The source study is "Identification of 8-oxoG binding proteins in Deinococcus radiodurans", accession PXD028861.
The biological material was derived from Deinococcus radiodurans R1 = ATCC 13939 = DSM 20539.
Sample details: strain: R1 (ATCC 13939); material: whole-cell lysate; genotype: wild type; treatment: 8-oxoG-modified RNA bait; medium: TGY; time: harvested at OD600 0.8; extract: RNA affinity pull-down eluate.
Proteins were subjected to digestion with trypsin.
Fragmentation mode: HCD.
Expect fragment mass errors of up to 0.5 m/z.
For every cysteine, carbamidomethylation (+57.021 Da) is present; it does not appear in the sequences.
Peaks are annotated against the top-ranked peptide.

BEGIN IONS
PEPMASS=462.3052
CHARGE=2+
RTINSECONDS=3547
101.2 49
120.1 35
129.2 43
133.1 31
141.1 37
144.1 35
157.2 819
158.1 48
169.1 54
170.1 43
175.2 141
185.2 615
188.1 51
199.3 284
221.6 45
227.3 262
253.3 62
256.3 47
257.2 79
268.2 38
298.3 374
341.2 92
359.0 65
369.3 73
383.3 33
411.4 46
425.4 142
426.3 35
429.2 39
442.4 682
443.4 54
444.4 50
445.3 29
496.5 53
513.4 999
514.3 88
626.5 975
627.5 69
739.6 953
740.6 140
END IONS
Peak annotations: 175.2 is y1 +R; 442.4 is y4 +PAV; 513.4 is y5 +A; 626.5 is y6 +L; 739.6 is y7 +L; 185.2 is b2 +AI; 298.3 is b3 +L; 411.4 is b4 +L; 256.3 is y2-H2O; 425.4 is y4-NH3; 496.5 is y5-NH3; 157.2 is a2 or y1-H2O; 426.3 is y4-NH3 iso1; 443.4 is y4 iso1; 514.3 is y5 iso1; 627.5 is y6 iso1; 740.6 is y7 iso1
First choice: AILLAPAVR (prob. 99%)
Modifications: none
Elemental formula: C43H78N12O10
Bonds covered: 5 of 8
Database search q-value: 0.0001
Species: Deinococcus radiodurans
Stretches of unproven order: A1-I2, P6-V8